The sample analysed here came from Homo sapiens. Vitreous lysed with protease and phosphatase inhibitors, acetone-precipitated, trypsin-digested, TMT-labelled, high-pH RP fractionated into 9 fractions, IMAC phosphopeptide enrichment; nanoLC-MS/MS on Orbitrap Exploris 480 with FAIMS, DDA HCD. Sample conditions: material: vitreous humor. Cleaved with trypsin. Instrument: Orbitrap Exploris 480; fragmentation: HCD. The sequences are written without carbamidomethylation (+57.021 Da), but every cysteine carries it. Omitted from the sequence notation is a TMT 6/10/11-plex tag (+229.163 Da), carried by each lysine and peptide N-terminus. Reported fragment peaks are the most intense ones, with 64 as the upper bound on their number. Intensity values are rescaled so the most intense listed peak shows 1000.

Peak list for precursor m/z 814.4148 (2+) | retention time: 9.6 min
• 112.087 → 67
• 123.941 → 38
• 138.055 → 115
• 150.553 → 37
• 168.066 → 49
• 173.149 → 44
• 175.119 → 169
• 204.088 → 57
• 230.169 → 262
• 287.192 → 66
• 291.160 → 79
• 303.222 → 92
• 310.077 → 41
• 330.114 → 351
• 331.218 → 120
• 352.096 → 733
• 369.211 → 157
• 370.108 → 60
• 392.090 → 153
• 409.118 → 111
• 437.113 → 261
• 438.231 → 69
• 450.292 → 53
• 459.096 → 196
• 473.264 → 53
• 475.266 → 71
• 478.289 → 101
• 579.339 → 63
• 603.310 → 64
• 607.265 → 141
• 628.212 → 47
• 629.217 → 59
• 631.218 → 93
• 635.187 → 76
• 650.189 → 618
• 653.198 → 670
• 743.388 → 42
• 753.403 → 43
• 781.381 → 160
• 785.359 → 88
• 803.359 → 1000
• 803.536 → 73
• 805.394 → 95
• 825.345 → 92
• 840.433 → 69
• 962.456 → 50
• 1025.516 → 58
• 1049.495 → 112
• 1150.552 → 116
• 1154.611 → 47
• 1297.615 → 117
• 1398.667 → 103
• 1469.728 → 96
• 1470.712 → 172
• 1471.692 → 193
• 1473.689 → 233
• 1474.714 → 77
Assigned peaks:
230.169: cleaved tag
175.119: y1
331.218: b1
1297.615: y12
1150.552: y11
1049.495: y10
478.289: b2
303.222: a1
475.266: y4
840.433: b6
112.087: Imm-R-NH3
603.310: y5
579.339: b3
1025.516: b8
450.292: a2
962.456: y9
753.403: b5
Candidate: TFTSSSGQQTAQR (prob. 0.99)
PTMs: only the fixed ones; Calculated monoisotopic mass: 1626.8165 Da; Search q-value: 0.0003; Source protein: Complement C3 (C3, P01024); Cleavage: one end was not made by the enzyme; Order not fixed by the main ion series: G7-Q8, T10-Q12